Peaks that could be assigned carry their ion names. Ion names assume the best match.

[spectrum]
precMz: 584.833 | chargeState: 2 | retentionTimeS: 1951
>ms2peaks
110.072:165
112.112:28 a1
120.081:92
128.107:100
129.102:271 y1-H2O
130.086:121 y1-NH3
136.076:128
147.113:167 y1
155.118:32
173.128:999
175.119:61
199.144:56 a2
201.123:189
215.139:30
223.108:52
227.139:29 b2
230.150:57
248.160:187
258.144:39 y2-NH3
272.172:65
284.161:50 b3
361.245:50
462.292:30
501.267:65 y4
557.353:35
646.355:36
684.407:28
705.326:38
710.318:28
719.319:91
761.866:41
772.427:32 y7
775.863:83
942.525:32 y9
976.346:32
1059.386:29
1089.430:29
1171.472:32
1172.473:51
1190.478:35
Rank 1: (+26.02)-ISGLGLTPEQK
Assignment confidence: strong, 90%
Theoretical neutral mass: 1167.6499 Da
Backbone bonds with an ion: 5 of 10
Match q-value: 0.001
Order not fixed by the main ion series: I1-S2, G5-T7, P8-Q10

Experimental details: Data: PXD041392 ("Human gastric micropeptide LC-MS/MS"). The sample originates from Homo sapiens. Recorded for this sample: extract: 3-10 kDa ultrafiltration fraction. Proteolytic enzyme: trypsin. Setup: Orbitrap Fusion Lumos, HCD.